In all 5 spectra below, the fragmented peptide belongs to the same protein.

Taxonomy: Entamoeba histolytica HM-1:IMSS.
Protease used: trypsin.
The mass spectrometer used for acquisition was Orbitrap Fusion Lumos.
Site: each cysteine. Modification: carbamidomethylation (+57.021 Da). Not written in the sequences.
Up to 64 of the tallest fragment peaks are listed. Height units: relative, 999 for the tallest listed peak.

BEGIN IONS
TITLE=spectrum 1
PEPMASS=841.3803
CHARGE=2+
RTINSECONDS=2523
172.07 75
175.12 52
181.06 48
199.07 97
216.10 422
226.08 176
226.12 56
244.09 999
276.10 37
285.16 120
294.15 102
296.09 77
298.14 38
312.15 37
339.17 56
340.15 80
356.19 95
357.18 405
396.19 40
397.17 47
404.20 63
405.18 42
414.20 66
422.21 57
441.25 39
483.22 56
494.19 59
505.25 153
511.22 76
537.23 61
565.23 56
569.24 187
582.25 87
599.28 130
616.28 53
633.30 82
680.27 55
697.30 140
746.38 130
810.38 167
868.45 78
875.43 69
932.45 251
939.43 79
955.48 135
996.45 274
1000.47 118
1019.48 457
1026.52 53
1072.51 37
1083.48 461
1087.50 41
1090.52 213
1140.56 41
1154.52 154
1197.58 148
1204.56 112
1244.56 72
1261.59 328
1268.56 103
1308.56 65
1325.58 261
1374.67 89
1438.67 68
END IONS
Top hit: NELGNASGELQM(+15.99)QM(+15.99)K
Confidence: firm
Assigned peaks:
internal GN: 172.07
a2: 216.10
b2-H2O: 226.08
b2: 244.09
internal QM(+15.99): 276.10
internal LGN: 285.16
y2: 294.15
b3-H2O: 339.17
b3-NH3: 340.15
internal LGNA: 356.19
b3: 357.18
b4-H2O: 396.19
b4-NH3: 397.17
y3-H2O: 404.20
y3-NH3: 405.18
b4: 414.20
y3: 422.21
y4-CH4SO: 505.25
b5-NH3: 511.22
y4: 569.24
b6-NH3: 582.25
b6: 599.28
y5-CH4SO: 633.30
y5-NH3: 680.27
y5: 697.30
y6-CH4SO: 746.38
y6: 810.38
y7-CH4SO: 875.43
y8-CH4SO: 932.45
y7: 939.43
y8: 996.45
y9-CH4SO: 1019.48
y9: 1083.48
y10-CH4SO: 1090.52
y10: 1154.52
y11-CH4SO: 1204.56
y12-CH4SO: 1261.59
y11: 1268.56
y12-NH3: 1308.56
y12: 1325.58
y13-CH4SO: 1374.67
y13: 1438.67

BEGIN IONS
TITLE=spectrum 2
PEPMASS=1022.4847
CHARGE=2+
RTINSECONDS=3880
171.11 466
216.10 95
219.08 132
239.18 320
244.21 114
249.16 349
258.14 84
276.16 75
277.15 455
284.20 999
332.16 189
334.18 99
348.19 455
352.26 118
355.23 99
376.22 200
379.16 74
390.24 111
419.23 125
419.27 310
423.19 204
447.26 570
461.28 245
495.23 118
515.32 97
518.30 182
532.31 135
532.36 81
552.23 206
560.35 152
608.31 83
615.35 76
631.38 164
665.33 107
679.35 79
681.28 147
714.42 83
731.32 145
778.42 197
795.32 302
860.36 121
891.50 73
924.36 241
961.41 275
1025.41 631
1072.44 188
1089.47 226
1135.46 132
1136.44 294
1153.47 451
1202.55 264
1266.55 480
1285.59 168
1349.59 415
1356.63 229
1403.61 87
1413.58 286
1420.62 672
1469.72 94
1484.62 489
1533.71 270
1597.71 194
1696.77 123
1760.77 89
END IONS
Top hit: VAIYLAM(+15.99)LQTENEEM(+15.99)EK
Confidence: firm
Assigned peaks:
b2: 171.11
internal AM(+15.99): 219.08
internal IY-CO: 249.16
y2-H2O: 258.14
y2: 276.16
internal IY: 277.15
b3: 284.20
internal LAM(+15.99): 332.16
internal AIY: 348.19
internal IYL: 390.24
a4: 419.27
y3: 423.19
b4: 447.26
internal AIYL: 461.28
internal YLAM(+15.99): 495.23
y4: 552.23
b5: 560.35
b6: 631.38
y5: 681.28
b7-CH4SO: 714.42
y6-CH4SO: 731.32
b7: 778.42
y6: 795.32
y7-CH4SO: 860.36
b8: 891.50
y7: 924.36
y8-CH4SO: 961.41
y8: 1025.41
y9-CH4SO: 1089.47
y9-H2O: 1135.46
y9-NH3: 1136.44
y9: 1153.47
y10-CH4SO: 1202.55
y10: 1266.55
y11-CH4SO: 1349.59
y11: 1413.58
y12-CH4SO: 1420.62
y12: 1484.62
y13-CH4SO: 1533.71
y13: 1597.71
y14-CH4SO: 1696.77
y14: 1760.77

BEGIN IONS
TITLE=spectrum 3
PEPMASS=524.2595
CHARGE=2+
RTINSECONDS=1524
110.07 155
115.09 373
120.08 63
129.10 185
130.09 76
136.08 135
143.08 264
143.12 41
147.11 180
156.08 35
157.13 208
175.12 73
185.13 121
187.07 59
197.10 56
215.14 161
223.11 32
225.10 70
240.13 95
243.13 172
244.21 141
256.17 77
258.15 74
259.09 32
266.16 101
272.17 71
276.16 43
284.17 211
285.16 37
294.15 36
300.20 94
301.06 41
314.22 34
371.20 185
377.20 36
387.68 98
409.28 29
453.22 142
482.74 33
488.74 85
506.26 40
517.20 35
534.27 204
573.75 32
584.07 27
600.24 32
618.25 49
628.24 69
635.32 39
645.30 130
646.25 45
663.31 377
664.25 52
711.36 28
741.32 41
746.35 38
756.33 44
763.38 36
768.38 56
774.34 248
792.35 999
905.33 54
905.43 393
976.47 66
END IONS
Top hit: AAIEEYSHK
Confidence: firm
Assigned peaks:
imm(H): 110.07
a2: 115.09
y1-H2O: 129.10
y1-NH3: 130.09
imm(Y): 136.08
b2: 143.08
y1: 147.11
internal AI-CO: 157.13
internal AI: 185.13
internal SH-CO: 197.10
internal IE-CO: 215.14
internal SH: 225.10
internal IE: 243.13
b3: 256.17
internal EE: 259.09
y2-H2O: 266.16
y2: 284.17
y3: 371.20
y6-H2O++: 387.68
y7++: 453.22
y8++: 488.74
internal EYSH: 517.20
y4: 534.27
y5-H2O: 645.30
y5: 663.31
y6-H2O: 774.34
y6: 792.35
y7: 905.43
y8: 976.47

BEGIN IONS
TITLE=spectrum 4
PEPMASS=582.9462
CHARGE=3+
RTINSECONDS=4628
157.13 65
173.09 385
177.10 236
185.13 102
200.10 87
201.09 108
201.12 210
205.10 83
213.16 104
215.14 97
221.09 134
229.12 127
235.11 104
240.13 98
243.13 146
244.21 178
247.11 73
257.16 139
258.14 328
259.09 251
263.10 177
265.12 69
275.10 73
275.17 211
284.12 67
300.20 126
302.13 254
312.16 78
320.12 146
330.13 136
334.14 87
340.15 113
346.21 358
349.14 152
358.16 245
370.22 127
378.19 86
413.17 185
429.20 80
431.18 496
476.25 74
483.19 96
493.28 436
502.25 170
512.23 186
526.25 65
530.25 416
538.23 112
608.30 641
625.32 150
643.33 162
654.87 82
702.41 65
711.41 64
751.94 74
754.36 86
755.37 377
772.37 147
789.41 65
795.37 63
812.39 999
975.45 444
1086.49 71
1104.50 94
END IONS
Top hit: TAEEVLEYGFDFAQK
Confidence: firm
Assigned peaks:
b2: 173.09
internal GF-CO: 177.10
internal AQ: 200.10
internal AE: 201.09
internal EV-CO: 201.12
internal GF: 205.10
internal VL: 213.16
internal LE-CO: 215.14
internal YG: 221.09
internal EV: 229.12
internal FD-CO: 235.11
internal LE: 243.13
y2-H2O: 257.16
y2-NH3: 258.14
internal EE: 259.09
internal FD: 263.10
y2: 275.17
b3-H2O: 284.12
b3: 302.13
internal GFD: 320.12
internal AEE: 330.13
internal DFA: 334.14
internal EEV-H2O: 340.15
y3: 346.21
internal EEV: 358.16
y6++: 378.19
b4-H2O: 413.17
internal AEEV: 429.20
b4: 431.18
y4-NH3: 476.25
internal YGFD: 483.19
y4: 493.28
a5: 502.25
b5-H2O: 512.23
b5: 530.25
y5: 608.30
b6-H2O: 625.32
b6: 643.33
b7-H2O: 754.36
y6: 755.37
b7: 772.37
y7-NH3: 795.37
y7: 812.39
y8: 975.45
y9-H2O: 1086.49
y9: 1104.50

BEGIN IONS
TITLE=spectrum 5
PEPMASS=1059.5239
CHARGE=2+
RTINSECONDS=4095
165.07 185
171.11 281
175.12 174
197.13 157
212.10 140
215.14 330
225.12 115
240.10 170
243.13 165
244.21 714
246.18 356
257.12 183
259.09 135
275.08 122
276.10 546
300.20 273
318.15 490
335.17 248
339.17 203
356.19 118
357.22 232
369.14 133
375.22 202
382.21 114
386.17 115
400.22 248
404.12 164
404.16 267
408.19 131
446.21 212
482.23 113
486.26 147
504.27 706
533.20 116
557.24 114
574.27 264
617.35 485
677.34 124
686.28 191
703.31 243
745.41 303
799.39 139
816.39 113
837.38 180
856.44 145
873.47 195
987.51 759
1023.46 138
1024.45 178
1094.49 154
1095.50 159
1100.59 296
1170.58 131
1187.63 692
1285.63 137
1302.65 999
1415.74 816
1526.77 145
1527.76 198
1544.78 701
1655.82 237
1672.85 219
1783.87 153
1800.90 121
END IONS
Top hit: GLM(+15.99)QQELDSLNQQIEEVK
Confidence: firm
Assigned peaks:
b2: 171.11
internal EL-CO: 215.14
internal EL-H2O: 225.12
internal EL: 243.13
y2: 246.18
internal QQ: 257.12
internal EE: 259.09
internal M(+15.99)Q: 276.10
b3: 318.15
internal LNQ: 356.19
y3-H2O: 357.22
y3: 375.22
b4-CH4SO: 382.21
internal QQE: 386.17
internal M(+15.99)QQ: 404.16
b4: 446.21
y4-H2O: 486.26
y4: 504.27
internal M(+15.99)QQE: 533.20
b5-NH3: 557.24
b5: 574.27
y5: 617.35
b6-NH3: 686.28
b6: 703.31
y6: 745.41
b7: 816.39
y7-NH3: 856.44
y7: 873.47
y8: 987.51
y9: 1100.59
y10: 1187.63
y11-NH3: 1285.63
y11: 1302.65
y12: 1415.74
y13-H2O: 1526.77
y13-NH3: 1527.76
y13: 1544.78
y14-NH3: 1655.82
y14: 1672.85
y15-NH3: 1783.87
y15: 1800.90

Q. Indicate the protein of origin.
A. Cortexillin II, putative (EHI_103430, C4LVI7).

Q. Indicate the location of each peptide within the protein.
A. TAEEVLEYGFDFAQK (216-230), NELGNASGELQMQMK (275-289), GLMQQELDSLNQQIEEVK (313-330), AAIEEYSHK (352-360), VAIYLAMLQTENEEMEK (539-555).

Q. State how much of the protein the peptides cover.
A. Together they cover 74 out of 584 residues (13%).